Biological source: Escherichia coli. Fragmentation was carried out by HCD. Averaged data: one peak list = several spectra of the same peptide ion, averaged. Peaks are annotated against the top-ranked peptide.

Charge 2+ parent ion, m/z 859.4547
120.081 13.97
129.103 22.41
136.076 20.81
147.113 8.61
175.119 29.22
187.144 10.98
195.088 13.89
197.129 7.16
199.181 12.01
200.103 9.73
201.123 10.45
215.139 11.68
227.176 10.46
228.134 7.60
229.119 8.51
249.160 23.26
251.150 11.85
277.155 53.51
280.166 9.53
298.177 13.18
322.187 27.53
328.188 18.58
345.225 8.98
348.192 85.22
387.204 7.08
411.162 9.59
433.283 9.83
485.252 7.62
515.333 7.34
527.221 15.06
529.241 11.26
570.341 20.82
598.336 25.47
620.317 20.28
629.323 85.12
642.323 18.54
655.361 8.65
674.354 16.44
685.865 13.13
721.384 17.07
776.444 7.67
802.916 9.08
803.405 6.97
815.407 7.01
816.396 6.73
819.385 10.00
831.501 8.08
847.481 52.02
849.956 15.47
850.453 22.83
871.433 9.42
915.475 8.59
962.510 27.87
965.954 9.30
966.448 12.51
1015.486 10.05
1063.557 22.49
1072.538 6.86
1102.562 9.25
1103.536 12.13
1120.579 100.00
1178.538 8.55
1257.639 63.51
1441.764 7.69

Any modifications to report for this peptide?
Yes. What should be reported: deamidation on N8.

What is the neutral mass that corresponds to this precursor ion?
Applying (m/z − 1.00728) × 2 yields 1716.895 Da.

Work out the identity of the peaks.
y_1 175.119, y_3 345.225, y_5 515.333, y_7 776.444, y_8 847.481, y_9 962.510, y_10 1063.557, y_11 1120.579, y_12 1257.639, y_12^2+ 629.323, y_13^2+ 685.865, y_14 1441.764, y_14^2+ 721.384, y_15^2+ 802.916, b_2 277.155, b_3 348.192, b_5 598.336, b_6 655.361, b_8 871.433, y_11-18 1102.562, y_12-18^2+ 620.317, a_2 249.160, a_5 570.341, parent-18^2+ 850.453, internal-HG 195.088, internal-GIG 228.134, internal-IH 251.150, internal-AIH 322.187, internal-HGTN[+0.9840] 411.162, internal-YAIH 485.252, imm(F) 120.081, imm(Y) 136.076, y_15^2+ M+1 803.405

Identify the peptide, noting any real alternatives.
LYAIHGTN[+0.9840]ANFGIGLR, probability 99%